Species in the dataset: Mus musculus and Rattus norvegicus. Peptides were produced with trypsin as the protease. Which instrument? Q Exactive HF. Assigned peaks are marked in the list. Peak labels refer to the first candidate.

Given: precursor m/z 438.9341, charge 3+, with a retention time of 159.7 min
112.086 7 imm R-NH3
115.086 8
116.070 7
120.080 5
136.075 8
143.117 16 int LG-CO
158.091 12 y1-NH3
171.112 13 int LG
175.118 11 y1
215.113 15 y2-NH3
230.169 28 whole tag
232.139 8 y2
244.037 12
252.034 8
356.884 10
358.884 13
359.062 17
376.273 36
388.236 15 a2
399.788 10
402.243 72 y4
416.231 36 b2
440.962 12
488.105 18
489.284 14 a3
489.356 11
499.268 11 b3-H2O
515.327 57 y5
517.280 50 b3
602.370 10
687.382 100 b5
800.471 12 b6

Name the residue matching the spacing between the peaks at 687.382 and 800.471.
The difference is 113.089, which corresponds to leucine or isoleucine (L/I), residue mass 113.084.

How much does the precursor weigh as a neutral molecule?
Subtract 1.00728 from the m/z and multiply the result by 3: 1313.780 Da.

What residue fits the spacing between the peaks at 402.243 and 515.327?
A residue mass of 113.084, that of leucine or isoleucine (L/I), matches the observed gap of 113.084.

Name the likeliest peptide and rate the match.
  [TMT6plex]-GETLGIIGLGR - high, 99%